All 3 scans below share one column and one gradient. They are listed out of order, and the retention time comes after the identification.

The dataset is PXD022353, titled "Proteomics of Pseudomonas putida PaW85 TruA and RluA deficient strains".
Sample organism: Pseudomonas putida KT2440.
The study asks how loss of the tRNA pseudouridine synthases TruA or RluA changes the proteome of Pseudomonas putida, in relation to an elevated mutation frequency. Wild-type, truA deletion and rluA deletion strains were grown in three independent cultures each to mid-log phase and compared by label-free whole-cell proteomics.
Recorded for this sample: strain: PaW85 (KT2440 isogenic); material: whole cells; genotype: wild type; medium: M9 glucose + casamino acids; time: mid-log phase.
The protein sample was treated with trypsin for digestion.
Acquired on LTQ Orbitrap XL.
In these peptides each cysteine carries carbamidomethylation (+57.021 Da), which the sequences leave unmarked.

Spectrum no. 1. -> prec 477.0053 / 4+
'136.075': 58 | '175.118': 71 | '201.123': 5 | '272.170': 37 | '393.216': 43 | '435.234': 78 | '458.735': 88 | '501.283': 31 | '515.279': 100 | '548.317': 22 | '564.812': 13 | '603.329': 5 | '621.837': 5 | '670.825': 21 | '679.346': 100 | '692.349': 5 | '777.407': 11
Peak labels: y(1) +R 175.118, y(2) +P 272.170, y(3) +Y 435.234, y(4) +L 548.317, b(6)^2 393.216, b(7)^2 +M 458.735, b(8)^2 +I 515.279, b(9)^2 +V 564.812, b(10)^2 +N 621.837, b(11)^2 +D 679.346, Imm-Y 136.075
Peptide matches:
- RRETLEMIVNDLYPR | 99%
Eluted at 181.5 min

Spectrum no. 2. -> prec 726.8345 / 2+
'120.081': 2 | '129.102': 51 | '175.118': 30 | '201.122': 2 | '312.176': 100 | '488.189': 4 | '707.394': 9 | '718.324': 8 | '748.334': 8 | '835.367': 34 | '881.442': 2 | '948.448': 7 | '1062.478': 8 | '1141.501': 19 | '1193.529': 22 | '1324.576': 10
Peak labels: y(1) +R 175.118, y(2) +H 312.176, y(6) 748.334, y(7) +S 835.367, y(8) +L 948.448, y(10) +MN 1193.529, y(11) +M 1324.576, b(10) 1141.501, precursor-NH3^2 718.324, internal LS 201.122, Imm-F 120.081
Peptide matches:
- KMMNLSSSFDHR | 90%
Eluted at 84.9 min

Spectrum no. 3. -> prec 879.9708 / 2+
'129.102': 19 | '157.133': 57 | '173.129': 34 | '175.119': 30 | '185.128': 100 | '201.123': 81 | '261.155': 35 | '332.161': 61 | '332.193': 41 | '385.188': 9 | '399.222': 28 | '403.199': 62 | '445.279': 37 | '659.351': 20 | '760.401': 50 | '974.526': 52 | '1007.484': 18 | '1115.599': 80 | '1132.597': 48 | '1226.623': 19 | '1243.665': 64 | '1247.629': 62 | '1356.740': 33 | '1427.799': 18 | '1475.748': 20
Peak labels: y(2) +NK 261.155, y(3) +A 332.193, y(4) +L 445.279, y(10) 1115.599, y(11) +Q 1243.665, y(12) +L 1356.740, y(13) +A 1427.799, b(2) +SL 201.123, b(3) +M 332.161, b(4) +A 403.199, y(1)-H2O 129.102, y(11)-NH3 1226.623, b(4)-H2O 385.188, a(2) 173.129, internal AL-CO 157.133, internal AL 185.128
Peptide matches:
- SLMALQNDQVTLLANK | 99%
Eluted at 167.7 min